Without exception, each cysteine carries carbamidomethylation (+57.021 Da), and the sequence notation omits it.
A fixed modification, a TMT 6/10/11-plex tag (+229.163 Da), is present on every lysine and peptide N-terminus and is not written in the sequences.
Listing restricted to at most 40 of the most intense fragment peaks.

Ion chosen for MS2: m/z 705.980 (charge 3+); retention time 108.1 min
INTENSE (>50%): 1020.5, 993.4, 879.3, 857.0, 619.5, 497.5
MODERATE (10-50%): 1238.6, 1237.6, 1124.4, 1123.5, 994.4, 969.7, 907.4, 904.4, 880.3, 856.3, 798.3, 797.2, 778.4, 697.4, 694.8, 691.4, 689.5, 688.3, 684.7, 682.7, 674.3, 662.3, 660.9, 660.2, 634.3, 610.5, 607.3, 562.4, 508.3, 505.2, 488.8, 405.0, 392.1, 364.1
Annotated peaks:
| m/z | ion |
|---|---|
| 497.5 | y(9)^2 |
| 619.5 | y(11)^2 |
| 879.3 | b(6) |
| 993.4 | y(9) |
| 797.2 | y(7) |
| 1123.5 | b(8) |
| 880.3 | b(6) M+1 |
| 562.4 | b(8)^2 |
| 994.4 | y(9) M+1 |
| 1124.4 | b(8) M+1 |
| 660.2 | y(6) |
| 405.0 | y(3) |
| 856.3 | b(14)^2 |
| 798.3 | y(7) M+1 |
| 969.7 | b(16)^2 |
| 1237.6 | y(11) |
| 610.5 | y(11)-H2O^2 or b(9)^2 |
| 1238.6 | y(11) M+1 |
Match: SCESDAPFPVHPGTPEC (confidence 85%) or none of these (confidence 15%)
Calculated monoisotopic mass: 2114.9240 Da | Explained intensity: 51% | Backbone bonds with an ion: 6 of 16 | Taxon: Mus musculus | Termini: one end was not made by the enzyme | Residues whose order the peaks leave open: S1-A6, P7-F8, P9-V10, P12-T14, P15-E16

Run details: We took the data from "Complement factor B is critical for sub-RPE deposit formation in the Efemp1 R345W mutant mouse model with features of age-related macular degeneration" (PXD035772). Biological source: Mus musculus. Cleavage enzyme: trypsin. The fragmentation method was CID, and the measurements were made on Orbitrap Fusion Lumos. Fragment m/z values are accurate only to about 0.5.